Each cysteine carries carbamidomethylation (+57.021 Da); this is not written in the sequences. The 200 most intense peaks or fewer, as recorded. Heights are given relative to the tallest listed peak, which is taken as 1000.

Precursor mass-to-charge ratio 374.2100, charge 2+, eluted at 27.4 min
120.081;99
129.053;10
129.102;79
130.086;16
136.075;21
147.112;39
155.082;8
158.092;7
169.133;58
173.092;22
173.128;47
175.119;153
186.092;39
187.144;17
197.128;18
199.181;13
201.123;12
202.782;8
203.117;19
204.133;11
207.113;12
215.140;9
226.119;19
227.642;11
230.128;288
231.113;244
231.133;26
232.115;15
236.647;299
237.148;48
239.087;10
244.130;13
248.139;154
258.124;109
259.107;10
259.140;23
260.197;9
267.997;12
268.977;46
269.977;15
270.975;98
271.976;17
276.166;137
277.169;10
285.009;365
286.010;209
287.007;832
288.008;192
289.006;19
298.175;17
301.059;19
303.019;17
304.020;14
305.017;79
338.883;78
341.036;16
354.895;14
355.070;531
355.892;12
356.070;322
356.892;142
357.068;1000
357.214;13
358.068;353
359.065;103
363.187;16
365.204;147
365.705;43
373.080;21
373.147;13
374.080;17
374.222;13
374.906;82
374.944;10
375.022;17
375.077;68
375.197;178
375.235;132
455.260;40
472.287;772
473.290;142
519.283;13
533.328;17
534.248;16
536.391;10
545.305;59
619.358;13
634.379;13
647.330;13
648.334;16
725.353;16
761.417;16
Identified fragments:
y1: 175.119
y2: 276.166
y4: 472.287
y4++: 236.647
y5: 619.358
y1-NH3: 158.092
y2-NH3: 259.140
y4-NH3: 455.260
y4-H2O++: 227.642
b2-H2O: 258.124
b2-NH3: 259.107
a2: 248.139
parent-H2O++: 365.204
int PVT: 298.175
F immonium: 120.081
y4++ 13C: 237.148
y2 13C: 277.169
parent-H2O++ 13C: 365.705
y4 13C: 473.290
Candidate: QFPVTR (confidence 95%)
Modifications: none; Calculated monoisotopic mass: 746.4075 Da; Error: -2.8 ppm; Backbone bonds with an ion: 4 of 5; Protein match: Translocon-associated protein subunit delta (SSR4, P51571); Position in protein: 74-79; Protein's organism: Homo sapiens; Order not shown by the fragments: P3-V4

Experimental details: Sample from Homo sapiens. Proteins were digested with trypsin. The method of fragmentation was HCD.